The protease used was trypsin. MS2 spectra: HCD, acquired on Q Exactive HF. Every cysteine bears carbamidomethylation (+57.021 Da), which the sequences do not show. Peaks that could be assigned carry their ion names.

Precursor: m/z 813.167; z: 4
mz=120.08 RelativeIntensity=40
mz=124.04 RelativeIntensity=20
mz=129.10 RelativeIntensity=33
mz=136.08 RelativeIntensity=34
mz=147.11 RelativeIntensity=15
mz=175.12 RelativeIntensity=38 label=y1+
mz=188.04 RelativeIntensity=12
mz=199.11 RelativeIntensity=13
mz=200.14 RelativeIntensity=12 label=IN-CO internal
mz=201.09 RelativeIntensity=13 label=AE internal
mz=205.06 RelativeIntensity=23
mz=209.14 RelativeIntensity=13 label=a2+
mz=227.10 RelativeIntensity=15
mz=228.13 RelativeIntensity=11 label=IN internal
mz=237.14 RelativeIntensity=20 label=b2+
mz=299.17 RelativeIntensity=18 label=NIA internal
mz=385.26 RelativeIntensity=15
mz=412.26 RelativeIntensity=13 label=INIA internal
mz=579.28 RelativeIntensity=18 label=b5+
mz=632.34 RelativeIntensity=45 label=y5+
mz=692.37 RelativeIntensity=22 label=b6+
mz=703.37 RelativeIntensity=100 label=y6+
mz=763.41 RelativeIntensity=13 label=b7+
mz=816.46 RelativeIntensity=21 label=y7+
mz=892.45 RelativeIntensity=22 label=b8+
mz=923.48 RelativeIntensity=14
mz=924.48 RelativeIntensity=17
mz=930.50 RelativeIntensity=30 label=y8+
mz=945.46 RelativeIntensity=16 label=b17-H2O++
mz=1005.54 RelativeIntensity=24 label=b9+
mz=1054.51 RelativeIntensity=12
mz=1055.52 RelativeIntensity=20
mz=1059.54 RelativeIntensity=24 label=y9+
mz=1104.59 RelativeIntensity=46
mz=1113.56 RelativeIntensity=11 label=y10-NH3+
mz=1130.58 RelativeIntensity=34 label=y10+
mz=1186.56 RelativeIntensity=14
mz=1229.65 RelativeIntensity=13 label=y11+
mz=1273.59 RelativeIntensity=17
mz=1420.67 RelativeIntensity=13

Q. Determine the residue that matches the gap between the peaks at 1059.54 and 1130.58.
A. The gap comes to 71.04. The residue that fits is alanine (A), residue mass 71.04.

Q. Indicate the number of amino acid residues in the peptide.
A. A total of 29 residues.

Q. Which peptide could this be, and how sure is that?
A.
1. HVDINIAEIKQPDM(+15.99)DATLVAENIASQLER: 0.99

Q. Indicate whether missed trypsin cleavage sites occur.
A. Yes, 1; the enzyme did not cut after K10.